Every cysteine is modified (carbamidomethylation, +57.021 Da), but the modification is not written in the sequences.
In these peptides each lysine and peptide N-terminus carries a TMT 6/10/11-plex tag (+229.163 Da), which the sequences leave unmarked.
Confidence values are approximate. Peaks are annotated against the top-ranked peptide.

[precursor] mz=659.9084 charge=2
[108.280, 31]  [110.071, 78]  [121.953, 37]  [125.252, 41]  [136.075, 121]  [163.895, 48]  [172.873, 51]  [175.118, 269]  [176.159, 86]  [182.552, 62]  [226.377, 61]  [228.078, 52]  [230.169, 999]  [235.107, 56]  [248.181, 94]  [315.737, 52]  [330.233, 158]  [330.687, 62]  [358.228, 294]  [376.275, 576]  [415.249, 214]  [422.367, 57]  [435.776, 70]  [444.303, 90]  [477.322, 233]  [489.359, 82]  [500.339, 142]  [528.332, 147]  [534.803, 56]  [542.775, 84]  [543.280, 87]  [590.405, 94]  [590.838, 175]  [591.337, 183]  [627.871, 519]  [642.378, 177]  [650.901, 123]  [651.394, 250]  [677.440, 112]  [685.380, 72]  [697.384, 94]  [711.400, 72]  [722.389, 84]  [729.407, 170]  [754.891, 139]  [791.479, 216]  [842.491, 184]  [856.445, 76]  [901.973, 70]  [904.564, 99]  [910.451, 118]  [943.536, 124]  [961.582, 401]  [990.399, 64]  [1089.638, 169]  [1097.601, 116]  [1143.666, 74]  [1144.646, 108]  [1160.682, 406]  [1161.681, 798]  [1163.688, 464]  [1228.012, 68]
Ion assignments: 376.28 y1, 477.32 y2, 590.41 y3, 677.44 y4, 791.48 y5, 904.56 y6, 961.58 y7, 358.23 b1, 415.25 b2, 528.33 b3, 642.38 b4, 729.41 b5, 842.49 b6, 943.54 b7, 711.40 b5-H2O, 330.23 a1, 500.34 a3, 650.90 precursor-H2O++, 651.39 precursor-NH3++, 230.17 intact tag
Match: QGLNSLTK (prob. 99%)
Molecular formula: C52[13C]8H105N13[15N]2O17 | Calculated mass: 1317.8022 Da | Error: +0.0 ppm | Bond coverage: 7 of 7 | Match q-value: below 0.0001 | From protein: Glutathione S-transferase LANCL1 (LANCL1, A0ABI7Z5W9) | Location: 103-110 | Residues whose order the peaks leave open: none

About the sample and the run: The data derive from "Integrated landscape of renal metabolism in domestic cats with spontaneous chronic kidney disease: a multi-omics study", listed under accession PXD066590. In terms of species, the sample is from Felis catus. Sample details: material: kidney cortex. Digestion protease: trypsin. The mass spectrometer used for acquisition was Orbitrap Fusion Lumos.